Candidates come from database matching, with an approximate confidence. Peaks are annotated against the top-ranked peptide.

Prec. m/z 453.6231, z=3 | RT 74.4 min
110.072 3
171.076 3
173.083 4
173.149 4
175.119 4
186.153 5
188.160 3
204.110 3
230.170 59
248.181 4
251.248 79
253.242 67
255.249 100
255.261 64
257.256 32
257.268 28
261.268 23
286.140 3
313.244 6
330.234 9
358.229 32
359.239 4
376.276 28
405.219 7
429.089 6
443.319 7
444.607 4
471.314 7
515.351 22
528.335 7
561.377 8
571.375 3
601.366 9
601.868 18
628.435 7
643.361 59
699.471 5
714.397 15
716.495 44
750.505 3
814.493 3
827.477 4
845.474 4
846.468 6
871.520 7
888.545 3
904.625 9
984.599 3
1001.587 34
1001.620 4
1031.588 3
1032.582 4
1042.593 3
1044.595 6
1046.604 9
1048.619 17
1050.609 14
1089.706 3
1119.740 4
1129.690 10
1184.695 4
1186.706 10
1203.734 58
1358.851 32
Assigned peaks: 376.28 y1 | 716.50 y4 | 888.55 y6 | 1001.62 y7 | 358.23 b1 | 471.31 b2 | 528.34 b3 | 643.36 b4 | 714.40 b5 | 827.48 b6 | 515.35 y2-NH3 | 628.44 y3-NH3 | 699.47 y4-NH3 | 814.49 y5-NH3 | 871.52 y6-NH3 | 984.60 y7-NH3 | 330.23 a1 | 443.32 a2 | 1358.85 precursor | 286.14 IGD internal | 230.17 whole tag
Candidates:
1. [+229.1629]-QIGDALRK[+229.1629] 0.99
Modifications: a TMT 6/10/11-plex tag on the N-terminus and a TMT 6/10/11-plex tag on K8; Monoisotopic mass: 1357.8447 Da; Matched intensity: 34%; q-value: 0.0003; Protein: Alpha-aminoadipic semialdehyde dehydrogenase (A0A3Q2CLA6); Residues: 119-126; Order not fixed by the main ion series: none

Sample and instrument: Species: Cyprinodon variegatus. Conditions of this sample: run type: fraction series; material: liver; sex: male; TMT mix: 5 ethinyl estradiol 100 ng/L pools and 5 solvent control (DMSO) pools; time: 7 days exposure. Proteins were subjected to digestion with trypsin. Measured on LTQ Orbitrap Elite.